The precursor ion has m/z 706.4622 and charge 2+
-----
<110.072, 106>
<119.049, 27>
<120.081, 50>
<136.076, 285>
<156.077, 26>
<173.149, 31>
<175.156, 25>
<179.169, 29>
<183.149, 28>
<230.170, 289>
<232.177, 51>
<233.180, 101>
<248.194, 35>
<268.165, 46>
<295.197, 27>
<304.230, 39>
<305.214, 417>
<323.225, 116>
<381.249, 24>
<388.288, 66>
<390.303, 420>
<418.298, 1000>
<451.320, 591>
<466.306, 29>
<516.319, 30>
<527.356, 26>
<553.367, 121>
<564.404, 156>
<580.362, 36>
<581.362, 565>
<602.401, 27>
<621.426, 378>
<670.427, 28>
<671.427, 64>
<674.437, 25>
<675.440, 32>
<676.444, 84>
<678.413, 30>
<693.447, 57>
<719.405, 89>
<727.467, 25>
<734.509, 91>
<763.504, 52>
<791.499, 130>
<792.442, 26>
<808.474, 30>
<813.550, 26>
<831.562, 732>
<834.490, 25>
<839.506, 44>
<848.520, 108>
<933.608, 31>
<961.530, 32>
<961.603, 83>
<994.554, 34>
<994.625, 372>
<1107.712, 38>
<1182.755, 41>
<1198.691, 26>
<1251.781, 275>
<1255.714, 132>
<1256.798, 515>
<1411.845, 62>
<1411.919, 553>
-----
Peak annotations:
| m/z | ion |
|---|---|
| 418.298 | b1 |
| 831.562 | y5 |
| 451.320 | y1 |
| 581.362 | b2 |
| 1411.919 | precursor |
| 390.303 | a1 |
| 305.214 | cleaved tag |
| 621.426 | y3 |
| 994.625 | y6 |
| 136.076 | immonium Y |
| 564.404 | y2 |
| 791.499 | b4 |
| 553.367 | a2 |
| 848.520 | b5 |
| 734.509 | y4 |
| 961.603 | b6 |
| 763.504 | a4 |
| 268.165 | int PLG |
| 933.608 | a6 |
| 678.413 | b3 |
| 381.249 | int PLGL |
What it could be:
  [TMTpro]-IYPLGLK[TMTpro] [0.99]
Molecular formula: C56[13C]14H116N10[15N]4O15
Calculated monoisotopic mass: 1410.9096 Da
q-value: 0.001
From protein: Phosphoinositide phospholipase C (PLCD3, A0A9F2WE41)
Protein's organism: Python bivittatus
Residues the ladder does not order: none

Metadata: Species sampled: Python bivittatus. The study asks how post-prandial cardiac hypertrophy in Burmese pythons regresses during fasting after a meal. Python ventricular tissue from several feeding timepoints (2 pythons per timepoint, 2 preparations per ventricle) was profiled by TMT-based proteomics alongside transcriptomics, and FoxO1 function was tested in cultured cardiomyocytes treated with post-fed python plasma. Sample details: material: heart ventricle tissue; mixed: pooled feeding timepoints (TMT multiplex). Peptides were produced with trypsin as the protease. Instrument = Q Exactive HF-X. Multiply charged fragments may be listed at their singly charged m/z, since the data were charge-deconvoluted.